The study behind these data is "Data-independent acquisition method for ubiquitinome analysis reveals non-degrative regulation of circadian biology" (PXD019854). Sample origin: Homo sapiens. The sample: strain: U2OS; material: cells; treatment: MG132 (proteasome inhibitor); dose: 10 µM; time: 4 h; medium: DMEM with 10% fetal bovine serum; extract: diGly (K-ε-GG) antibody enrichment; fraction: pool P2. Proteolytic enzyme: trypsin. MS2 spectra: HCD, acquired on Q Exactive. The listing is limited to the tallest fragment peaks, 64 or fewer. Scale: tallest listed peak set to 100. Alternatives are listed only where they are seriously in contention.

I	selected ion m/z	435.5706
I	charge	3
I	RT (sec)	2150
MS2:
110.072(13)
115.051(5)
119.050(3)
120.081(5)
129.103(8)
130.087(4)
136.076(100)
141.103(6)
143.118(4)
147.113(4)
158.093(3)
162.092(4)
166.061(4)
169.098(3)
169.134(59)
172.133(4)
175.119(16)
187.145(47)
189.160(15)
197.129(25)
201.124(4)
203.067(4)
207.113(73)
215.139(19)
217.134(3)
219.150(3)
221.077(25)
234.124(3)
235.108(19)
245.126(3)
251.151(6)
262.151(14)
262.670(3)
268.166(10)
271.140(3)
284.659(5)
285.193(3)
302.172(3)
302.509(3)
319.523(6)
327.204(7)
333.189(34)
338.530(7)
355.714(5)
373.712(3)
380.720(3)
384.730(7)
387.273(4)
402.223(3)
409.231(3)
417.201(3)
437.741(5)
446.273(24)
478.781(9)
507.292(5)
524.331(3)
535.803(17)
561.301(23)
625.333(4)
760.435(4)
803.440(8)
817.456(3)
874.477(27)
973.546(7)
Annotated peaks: 175.119 y1 +R | 262.151 y2 +S | 333.189 y3 +A | 446.273 y4 +L | 561.301 y5 +D | 803.440 y6 +K(+114.04) | 402.223 y6++ | 874.477 y7 +A | 437.741 y7++ | 973.546 y8 +V | 535.803 y9++ +P | 235.108 b2 +YA | 158.093 y1-NH3 | 245.126 y2-NH3 | 207.113 a2 | 141.103 internal AP-CO | 169.098 internal AP | 169.134 internal PV-CO | 197.129 internal PV | 268.166 internal APV | 625.333 internal PVAK(+114.04)D | 136.076 Imm-Y
Candidates, best first:
1. YAPVAK(+114.04)DLASR: 0.99
Chemical formula: C57H93N17O18; Monoisotopic mass: 1303.6884 Da; Mass error: +1.2 ppm; Bond coverage: 9 of 10; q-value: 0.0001; Source protein: Succinate dehydrogenase [ubiquinone] flavoprotein subunit, mitochondrial (SDHA, P31040); Protein positions: 330-340; Taxon: Homo sapiens; Precursor neutral mass: 1303.690 Da